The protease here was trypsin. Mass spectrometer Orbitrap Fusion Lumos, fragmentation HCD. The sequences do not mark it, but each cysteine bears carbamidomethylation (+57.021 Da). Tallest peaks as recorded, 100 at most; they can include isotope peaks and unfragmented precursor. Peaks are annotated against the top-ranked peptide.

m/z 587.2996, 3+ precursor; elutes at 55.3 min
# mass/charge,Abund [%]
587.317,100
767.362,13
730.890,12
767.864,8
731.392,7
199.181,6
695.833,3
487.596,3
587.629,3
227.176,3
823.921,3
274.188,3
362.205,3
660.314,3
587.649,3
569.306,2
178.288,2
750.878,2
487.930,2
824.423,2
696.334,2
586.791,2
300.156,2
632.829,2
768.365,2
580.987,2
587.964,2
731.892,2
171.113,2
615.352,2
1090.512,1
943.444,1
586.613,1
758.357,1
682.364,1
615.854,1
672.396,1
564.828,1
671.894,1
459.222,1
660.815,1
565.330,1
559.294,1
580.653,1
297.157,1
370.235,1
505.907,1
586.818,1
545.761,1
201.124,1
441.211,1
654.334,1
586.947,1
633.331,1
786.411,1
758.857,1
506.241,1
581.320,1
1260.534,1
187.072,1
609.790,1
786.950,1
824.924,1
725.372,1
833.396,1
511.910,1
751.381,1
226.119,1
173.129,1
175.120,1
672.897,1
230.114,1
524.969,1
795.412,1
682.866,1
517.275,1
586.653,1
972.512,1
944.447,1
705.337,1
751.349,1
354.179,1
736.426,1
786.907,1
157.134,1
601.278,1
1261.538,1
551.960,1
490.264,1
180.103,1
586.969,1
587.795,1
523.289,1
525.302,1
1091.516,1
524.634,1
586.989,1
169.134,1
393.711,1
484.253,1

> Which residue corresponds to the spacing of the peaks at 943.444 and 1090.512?
The residue mass of phenylalanine (F) is 147.068, which matches the gap of 147.068.

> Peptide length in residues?
It has 15 residues.

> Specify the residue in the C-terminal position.
Arginine, i.e. R.

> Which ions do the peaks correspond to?
y1 +R = 175.120; y2 +V = 274.188; y4 +QD = 517.275; y5 +H = 654.334; y6 +A = 725.372; y8 +SM = 943.444; y9 +F = 1090.512; y9^2+ = 545.761; y10^2+ +Q = 609.790; y11^2+ +T = 660.314; y12^2+ +A = 695.833; y13^2+ +E[Methyl] = 767.362; y13^3+ = 511.910; b2 +LI = 227.176; b3 +E[Methyl] = 370.235; y10-NH3^2+ = 601.278; y13-H2O^2+ = 758.357; a2 = 199.181; y11^2+ isotope = 660.815; y12^2+ isotope = 696.334; y13-H2O^2+ isotope = 758.857; y13^2+ isotope = 767.864; y13^2+ 2nd isotope = 768.365; y8 isotope = 944.447; y9 isotope = 1091.516

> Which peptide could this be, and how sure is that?
#1 LIE[Methyl]ATQFSMAHQDVR	90%